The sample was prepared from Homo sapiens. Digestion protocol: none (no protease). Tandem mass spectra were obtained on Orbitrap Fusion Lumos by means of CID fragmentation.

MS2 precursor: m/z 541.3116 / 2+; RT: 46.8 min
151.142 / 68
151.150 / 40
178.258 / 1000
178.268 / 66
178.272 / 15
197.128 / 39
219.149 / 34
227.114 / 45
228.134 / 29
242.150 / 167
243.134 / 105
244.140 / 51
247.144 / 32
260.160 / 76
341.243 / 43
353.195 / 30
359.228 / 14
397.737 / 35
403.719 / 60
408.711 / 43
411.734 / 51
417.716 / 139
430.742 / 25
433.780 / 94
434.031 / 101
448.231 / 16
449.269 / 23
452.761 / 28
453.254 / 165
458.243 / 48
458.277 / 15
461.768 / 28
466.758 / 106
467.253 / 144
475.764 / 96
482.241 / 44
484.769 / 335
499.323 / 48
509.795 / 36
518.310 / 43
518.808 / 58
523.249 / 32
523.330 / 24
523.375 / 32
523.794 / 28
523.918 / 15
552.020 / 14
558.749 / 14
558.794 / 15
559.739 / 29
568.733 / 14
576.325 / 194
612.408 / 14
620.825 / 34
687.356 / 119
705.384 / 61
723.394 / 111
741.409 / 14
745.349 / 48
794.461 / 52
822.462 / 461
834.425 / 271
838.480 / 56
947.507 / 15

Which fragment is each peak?
260.160 (y2+) | 359.228 (y3+) | 838.480 (y7+) | 244.140 (b2+) | 448.231 (b4+) | 576.325 (b5+) | 723.394 (b6+) | 822.462 (b7+) | 411.734 (b7++) | 475.764 (b8++) | 242.150 (y2-H2O+) | 243.134 (y2-NH3+) | 227.114 (b2-NH3+) | 705.384 (b6-H2O+) | 353.195 (b6-H2O++) | 466.758 (b8-H2O++) | 467.253 (b8-NH3++) | 794.461 (a7+)

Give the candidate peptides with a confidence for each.
- SRFGKFVQL, probability 99%

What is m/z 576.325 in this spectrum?
The signal at m/z 576.325 corresponds to b5+, namely the first 5 residues (SRFGK), charge 1+.

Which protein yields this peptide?
Unconventional myosin-X (MYO10, Q9HD67), residues 219 to 227.

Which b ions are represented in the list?
b2, b4, b5, b6, b7 and b8.